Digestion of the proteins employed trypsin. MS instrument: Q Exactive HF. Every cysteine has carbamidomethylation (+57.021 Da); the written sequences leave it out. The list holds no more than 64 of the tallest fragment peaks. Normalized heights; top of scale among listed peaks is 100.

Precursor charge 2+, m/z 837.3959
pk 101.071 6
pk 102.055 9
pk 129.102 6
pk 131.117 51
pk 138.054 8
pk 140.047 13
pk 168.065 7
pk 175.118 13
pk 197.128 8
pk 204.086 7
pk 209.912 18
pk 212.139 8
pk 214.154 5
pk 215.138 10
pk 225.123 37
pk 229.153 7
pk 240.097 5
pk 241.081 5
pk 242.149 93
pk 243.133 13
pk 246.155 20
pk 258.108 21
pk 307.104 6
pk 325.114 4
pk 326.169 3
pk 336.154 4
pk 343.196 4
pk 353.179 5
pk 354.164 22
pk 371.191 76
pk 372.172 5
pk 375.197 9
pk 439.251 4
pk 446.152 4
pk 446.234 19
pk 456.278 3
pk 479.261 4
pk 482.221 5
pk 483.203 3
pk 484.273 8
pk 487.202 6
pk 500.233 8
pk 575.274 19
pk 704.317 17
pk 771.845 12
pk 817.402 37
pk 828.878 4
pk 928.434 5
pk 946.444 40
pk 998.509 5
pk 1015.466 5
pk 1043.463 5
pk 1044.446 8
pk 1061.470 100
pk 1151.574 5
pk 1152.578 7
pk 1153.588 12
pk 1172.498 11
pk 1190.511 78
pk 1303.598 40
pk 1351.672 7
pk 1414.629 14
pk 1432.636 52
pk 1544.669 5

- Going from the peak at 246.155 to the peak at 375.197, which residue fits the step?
  Peak-to-peak difference 129.042; matches glutamate (E), residue mass 129.043.

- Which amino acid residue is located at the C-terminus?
  R, arginine.

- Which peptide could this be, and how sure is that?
  LQELEN[+0.9840]ELEEAEAR
Match probability: 99%

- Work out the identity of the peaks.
  - 1061.47: y9
- 242.15: b2
- 1190.51: y10
- 371.19: b3
- 1432.64: y12
- 946.44: y8
- 1303.60: y11
- 817.40: y7
- 225.12: b2-NH3
- 354.16: b3-NH3
- 258.11: QE internal
- 246.16: y2
- 446.23: y4
- 575.27: y5
- 704.32: y6
- 1414.63: y12-H2O
- 243.13: EL internal
- 175.12: y1
- 771.85: y13-H2O++
- 1172.50: y10-H2O
- 215.14: EL-CO internal
- 102.06: immonium E
- 375.20: y3
- 484.27: b4
- 1044.45: y9-NH3
- 500.23: QELE internal
- 101.07: immonium Q
- 487.20: ELEN[+0.9840] internal
- 214.15: a2
- 372.17: ELE internal
- 1043.46: y9-H2O
- 240.10: QE-H2O internal
- 928.43: y8-H2O
- 353.18: b3-H2O
- 343.20: a3
- 828.88: p-NH3++
- 456.28: a4

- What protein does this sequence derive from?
  Tropomyosin-like (LOC116303629, A0A6P8IPS3, Actinia tenebrosa), residues 127 to 140.

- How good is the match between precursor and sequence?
  theoretical_mz=837.3969; error=-1.2 ppm.

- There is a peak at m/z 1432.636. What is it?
  That's y12 at m/z 1432.636, in other words the last 12 residues (ELENELEEAEAR), charge 1+.

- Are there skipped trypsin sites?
  Missed cleavages: none.